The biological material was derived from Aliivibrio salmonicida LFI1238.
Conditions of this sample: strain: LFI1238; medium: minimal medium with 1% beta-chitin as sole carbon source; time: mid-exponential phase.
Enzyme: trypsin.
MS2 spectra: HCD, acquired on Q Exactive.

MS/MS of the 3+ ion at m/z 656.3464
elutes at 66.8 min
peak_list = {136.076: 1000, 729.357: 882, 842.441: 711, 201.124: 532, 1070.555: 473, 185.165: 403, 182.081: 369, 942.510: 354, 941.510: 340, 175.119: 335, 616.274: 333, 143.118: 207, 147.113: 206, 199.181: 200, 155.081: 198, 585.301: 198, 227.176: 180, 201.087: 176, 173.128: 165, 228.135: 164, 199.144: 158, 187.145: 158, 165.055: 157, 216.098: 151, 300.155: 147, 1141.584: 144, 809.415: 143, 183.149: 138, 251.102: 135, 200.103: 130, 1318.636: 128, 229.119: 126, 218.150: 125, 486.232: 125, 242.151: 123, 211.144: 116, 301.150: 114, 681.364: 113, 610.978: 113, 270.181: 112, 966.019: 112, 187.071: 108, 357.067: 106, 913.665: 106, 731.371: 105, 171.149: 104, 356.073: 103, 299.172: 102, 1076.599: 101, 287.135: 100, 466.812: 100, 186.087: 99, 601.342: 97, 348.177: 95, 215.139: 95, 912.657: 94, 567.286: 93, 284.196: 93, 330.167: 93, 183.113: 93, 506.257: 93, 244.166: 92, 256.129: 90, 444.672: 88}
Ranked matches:
#1 GAATNAVQIAEVLIRDYY, near certain, 99%
Mass error: +0.7 ppm
Matched intensity: 60%
Cleavages seen: 11 of 17
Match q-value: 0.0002
Source protein: Aspartate-semialdehyde dehydrogenase (asd, B6EIW4)
Organism: Aliivibrio salmonicida
Order not shown by the fragments: G1-A3, N5-A6, Q8-I9, R15-Y17
Ions assigned: 136.08 = Imm-Y | 182.08 = y1 | 186.09 = int NA | 199.18 = int LI-CO | 200.10 = b3 | 201.09 = int AE | 201.12 = int EV-CO | 216.10 = int TN | 227.18 = int LI | 228.14 = int VQ | 229.12 = int EV | 242.15 = int QI | 287.14 = int ATN | 299.17 = int AVQ | 300.16 = int AEV | 301.15 = b4 | 486.23 = b6 | 567.29 = b7-H2O | 585.30 = b7 | 616.27 = y4 | 729.36 = y5 | 809.42 = b9-NH3 | 842.44 = y6 | 941.51 = y7 | 942.51 = y7 isotope | 1070.56 = y8 | 1141.58 = y9